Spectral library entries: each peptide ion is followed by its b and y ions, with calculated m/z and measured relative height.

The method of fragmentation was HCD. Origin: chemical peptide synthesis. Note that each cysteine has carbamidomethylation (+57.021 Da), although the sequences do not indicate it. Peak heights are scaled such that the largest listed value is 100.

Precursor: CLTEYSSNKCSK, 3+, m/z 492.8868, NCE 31
147.113 13 y1
234.145 6 y2
274.122 18 b2
318.660 2 y5^2
362.176 8 y6^2
375.170 8 b3
394.175 18 y3
405.692 14 y7^2
487.224 81 y8^2
522.270 8 y4
551.745 20 y9^2
602.269 100 y10^2
636.313 10 y5
658.811 16 y11^2
667.276 1 b5
723.345 20 y6
810.377 34 y7
973.441 29 y8
1102.483 3 y9

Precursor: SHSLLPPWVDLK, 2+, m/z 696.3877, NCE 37
147.113 13 y1
225.098 100 b2
260.197 16 y2
312.130 42 b3
318.179 3 b6^2
366.706 1 b7^2
375.224 9 y3
379.216 5 y6^2
425.214 21 b4
474.292 8 y4
538.298 13 b5
635.351 3 b6
660.372 6 y5
757.424 19 y6
854.477 100 y7
918.483 2 b8
967.561 7 y8
1080.645 2 y9
1167.677 6 y10

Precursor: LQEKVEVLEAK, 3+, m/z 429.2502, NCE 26
147.113 31 y1
218.150 100 y2
230.642 7 y4^2
242.150 41 b2
347.193 28 y3
364.203 7 b6^2
371.193 10 b3
413.737 7 b7^2
458.279 28 y8^2
460.277 62 y4
522.800 55 y9^2
559.345 48 y5
586.830 62 y10^2
598.356 7 b5
688.388 76 y6
727.398 21 b6
787.456 72 y7
826.467 21 b7
915.551 14 y8

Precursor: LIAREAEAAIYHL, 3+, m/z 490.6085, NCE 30
227.175 13 b2
269.161 48 y2
273.158 1 y4^2
292.182 1 b5^2
308.676 2 y5^2
327.700 1 b6^2
392.222 3 b7^2
427.740 2 b8^2
432.224 26 y3
463.259 2 b9^2
545.308 15 y4
583.356 1 b5
586.807 2 y10^2
616.345 15 y5
622.325 100 y11^2
654.393 8 b6
669.862 5 b12^2
678.867 35 y12^2
687.382 11 y6
783.436 19 b7
816.425 2 y7
854.473 9 b8
925.510 10 b9

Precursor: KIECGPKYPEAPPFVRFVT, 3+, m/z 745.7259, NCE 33
120.066 6 y1
242.186 5 b2
371.229 4 b3
433.250 23 y7^2
481.777 100 y8^2
488.750 8 b8^2
522.303 4 y4
531.260 4 b4
537.276 5 b9^2
588.281 7 b5
601.797 4 b10^2
621.372 6 y5
630.343 8 y11^2
637.316 10 b11^2
685.334 3 b6
685.842 4 b12^2
768.440 9 y6
813.429 10 b7
852.959 1 y15^2
865.493 53 y7
932.974 1 y16^2
962.546 51 y8
976.492 12 b8
997.496 3 y17^2
1033.583 13 y9
1054.038 2 y18^2
1162.625 5 y10
1202.587 2 b10
1259.678 14 y11
1273.625 8 b11

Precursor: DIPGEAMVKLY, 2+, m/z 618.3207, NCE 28
182.081 4 y1
229.118 3 b2
295.165 4 y2
423.260 4 y3
504.265 100 y9^2
522.329 2 y4
653.369 2 y5
724.406 3 y6
813.381 1 b8
853.449 2 y7
910.470 5 y8
1007.523 14 y9
1054.560 2 b10

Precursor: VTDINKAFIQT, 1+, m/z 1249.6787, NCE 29
201.123 6 b2
248.124 2 y2
316.150 25 b3
429.234 16 b4
543.277 24 b5
671.372 28 b6
707.409 23 y6
742.409 100 b7
821.452 16 y7
889.478 82 b8
934.536 8 y8
1002.562 72 b9
1049.563 5 y9
1130.620 31 b10
1150.610 1 y10

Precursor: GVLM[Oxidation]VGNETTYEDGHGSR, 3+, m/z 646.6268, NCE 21
157.097 6 b2
270.181 13 b3
417.217 16 b4
460.696 1 y8^2
511.220 1 y9^2
513.253 3 y5
516.285 19 b5
561.744 4 y10^2
626.265 3 y11^2
628.280 1 y6
683.287 10 y12^2
711.798 100 y13^2
757.322 3 y7
761.332 64 y14^2
834.850 56 y15^2
891.392 24 y16^2
920.386 3 y8
1021.433 1 y9

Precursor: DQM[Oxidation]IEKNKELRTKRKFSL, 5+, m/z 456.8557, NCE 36
132.102 61 y1
219.134 13 y2
244.093 35 b2
345.886 5 y8^3
383.580 100 y9^3
391.128 12 b3
426.594 10 y10^3
469.293 20 y11^3
494.297 68 y4
507.307 41 y12^3
518.325 27 y8^2
550.005 37 y13^3
574.867 31 y9^2
593.020 39 y14^3
630.714 22 y15^3
639.388 30 y10^2
703.436 16 y11^2
760.457 16 y12^2
824.504 5 y13^2
889.026 4 y14^2

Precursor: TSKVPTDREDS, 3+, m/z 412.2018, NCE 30
106.050 18 y1
189.087 6 b2
221.077 3 y2
257.155 2 b5^2
317.182 11 b3
410.178 26 y7^2
416.250 31 b4
443.243 2 b8^2
459.712 3 y8^2
506.221 15 y4
513.303 9 b5
523.759 6 y9^2
565.278 3 b10^2
567.275 11 y10^2
614.351 3 b6
621.247 46 y5
722.295 30 y6
819.348 100 y7
918.416 19 y8

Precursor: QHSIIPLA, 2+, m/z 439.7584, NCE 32
203.139 7 y2
266.125 9 b2
300.192 34 y3
338.692 9 b6^2
353.157 11 b3
466.241 32 b4
579.325 100 b5
676.378 4 b6